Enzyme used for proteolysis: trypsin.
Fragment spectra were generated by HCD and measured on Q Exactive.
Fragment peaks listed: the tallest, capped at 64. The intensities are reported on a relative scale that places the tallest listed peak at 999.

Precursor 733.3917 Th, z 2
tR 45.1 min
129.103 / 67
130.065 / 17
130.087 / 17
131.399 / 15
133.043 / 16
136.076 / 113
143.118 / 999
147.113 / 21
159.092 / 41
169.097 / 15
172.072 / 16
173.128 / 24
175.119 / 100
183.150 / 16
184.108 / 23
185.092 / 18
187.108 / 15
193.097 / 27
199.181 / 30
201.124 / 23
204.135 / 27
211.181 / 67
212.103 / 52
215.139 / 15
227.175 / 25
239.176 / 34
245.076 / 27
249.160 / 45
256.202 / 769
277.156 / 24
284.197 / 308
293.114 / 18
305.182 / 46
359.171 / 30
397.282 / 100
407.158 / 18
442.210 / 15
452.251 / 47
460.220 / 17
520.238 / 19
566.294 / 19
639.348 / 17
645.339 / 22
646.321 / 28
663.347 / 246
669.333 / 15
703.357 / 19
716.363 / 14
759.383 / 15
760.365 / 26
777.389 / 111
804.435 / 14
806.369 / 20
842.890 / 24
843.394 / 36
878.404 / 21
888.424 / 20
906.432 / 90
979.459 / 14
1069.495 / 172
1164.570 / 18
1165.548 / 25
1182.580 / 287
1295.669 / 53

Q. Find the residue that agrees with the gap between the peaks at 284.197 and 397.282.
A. A gap of 113.085 fits leucine or isoleucine (L/I), residue mass 113.084.

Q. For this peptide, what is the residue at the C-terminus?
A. Lysine, symbol K.

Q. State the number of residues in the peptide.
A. Length: 12 residues.

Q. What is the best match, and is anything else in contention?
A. (+57.02)-IILYENPNFTGK
Certainty: very likely, 85%
Lower-ranked matches: none close

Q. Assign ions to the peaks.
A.
  147.113 y1
  204.135 y2
  305.182 y3
  452.251 y4
  566.294 y5
  663.347 y6
  777.389 y7
  906.432 y8
  1069.495 y9
  1182.580 y10
  1295.669 y11
  284.197 b2
  397.282 b3
  129.103 y1-H2O
  130.087 y1-NH3
  187.108 y2-NH3
  645.339 y6-H2O
  646.321 y6-NH3
  759.383 y7-H2O
  760.365 y7-NH3
  888.424 y8-H2O
  1164.570 y10-H2O
  1165.548 y10-NH3
  143.118 a1
  256.202 a2
  184.108 NP-CO internal
  199.181 IL-CO internal
  212.103 NP internal
  227.175 IL internal
  249.160 LY-CO internal
  277.156 LY internal
  293.114 YE internal
  359.171 PNF internal
  407.158 YEN internal
  460.220 PNFT internal
  520.238 LYEN internal
  136.076 imm. Y

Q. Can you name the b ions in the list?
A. b2 and b3.